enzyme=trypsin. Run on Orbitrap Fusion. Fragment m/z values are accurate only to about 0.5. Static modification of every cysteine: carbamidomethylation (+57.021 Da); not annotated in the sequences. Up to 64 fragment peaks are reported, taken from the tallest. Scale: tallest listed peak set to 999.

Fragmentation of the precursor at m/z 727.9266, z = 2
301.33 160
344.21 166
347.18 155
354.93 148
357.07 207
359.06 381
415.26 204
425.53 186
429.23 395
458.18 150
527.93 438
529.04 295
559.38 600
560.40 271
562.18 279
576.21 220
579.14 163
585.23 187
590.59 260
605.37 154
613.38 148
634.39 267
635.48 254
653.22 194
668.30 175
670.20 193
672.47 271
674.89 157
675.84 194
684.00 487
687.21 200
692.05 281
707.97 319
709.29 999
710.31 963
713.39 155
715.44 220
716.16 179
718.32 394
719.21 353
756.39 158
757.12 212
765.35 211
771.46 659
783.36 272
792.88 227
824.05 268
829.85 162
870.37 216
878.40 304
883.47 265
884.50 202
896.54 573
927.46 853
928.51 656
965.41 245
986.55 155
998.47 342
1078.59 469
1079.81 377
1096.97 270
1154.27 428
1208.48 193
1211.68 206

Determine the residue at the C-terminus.
K, lysine.

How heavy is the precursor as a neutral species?
It comes to 1453.839 Da, via (m/z − 1.00728) × 2.

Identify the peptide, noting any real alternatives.
ITELAGVVLSLDPK
ID confidence: 99%

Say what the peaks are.
344.21 -> b(3) | 359.06 -> y(3) | 429.23 -> a(4) | 559.38 -> y(5) | 560.40 -> y(5) iso1 | 585.23 -> b(6) | 672.47 -> y(6) | 765.35 -> b(8)-H2O | 771.46 -> y(7) | 783.36 -> b(8) | 870.37 -> y(8) | 878.40 -> b(9)-H2O | 896.54 -> b(9) | 927.46 -> y(9) | 965.41 -> b(10)-H2O | 998.47 -> y(10) | 1078.59 -> b(11)-H2O | 1211.68 -> b(12)

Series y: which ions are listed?
y3, y5, y6, y7, y8, y9 and y10.

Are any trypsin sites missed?
Zero.